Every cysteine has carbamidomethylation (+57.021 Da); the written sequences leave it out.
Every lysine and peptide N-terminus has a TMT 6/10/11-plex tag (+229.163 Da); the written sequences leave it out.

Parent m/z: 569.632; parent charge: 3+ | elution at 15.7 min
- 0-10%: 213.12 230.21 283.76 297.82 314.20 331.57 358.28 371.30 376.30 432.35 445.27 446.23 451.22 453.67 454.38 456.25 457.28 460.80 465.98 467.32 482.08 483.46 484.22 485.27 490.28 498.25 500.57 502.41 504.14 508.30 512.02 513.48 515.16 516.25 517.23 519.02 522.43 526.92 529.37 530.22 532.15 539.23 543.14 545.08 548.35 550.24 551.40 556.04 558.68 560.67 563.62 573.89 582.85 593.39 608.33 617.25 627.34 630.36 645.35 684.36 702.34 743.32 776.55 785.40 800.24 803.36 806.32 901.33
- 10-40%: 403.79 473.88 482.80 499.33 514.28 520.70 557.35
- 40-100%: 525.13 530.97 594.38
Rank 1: QVHPDTGISS[Phospho]K
Estimated confidence: 0.90
Competing matches: QVHPDTGIS[Phospho]SK, probability 0.10
Modifications: phosphorylation on S10 | Chemical formula: C65[13C]8H122N17[15N]2O25P | Explained intensity: 34% | Bonds covered: 8 of 10 | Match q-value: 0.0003 | Precursor neutral mass: 1705.874 Da
Peak annotations (first sequence): y1 +K = 376.30; y2 +S[Phospho] = 543.14; y3 +S = 630.36; y8^2 = 557.35; b2 +QV = 457.28; b3 +H = 594.38; b5^2 +PD = 403.79; b6^2 +T = 454.38; b7^2 +G = 482.80; b9^2 +IS = 582.85; y8-H3PO4^2 = 508.30; b7-H2O^2 = 473.88; y2-H3PO4 or b6-H2O^2 = 445.27

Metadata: Sample species: Homo sapiens. Nuclear/cytosolic fractionation; LysC/trypsin digestion, TMT labelling and pooling, Fe-NTA phosphopeptide enrichment, high-pH reversed-phase fractionation (6 fractions); nanoLC on Accucore150 C18, Orbitrap Fusion Lumos, SPS-MS3 TMT. Digested with trypsin. Which instrument and fragmentation? Orbitrap Fusion Lumos and CID. Expect fragment mass errors of up to 0.5 m/z.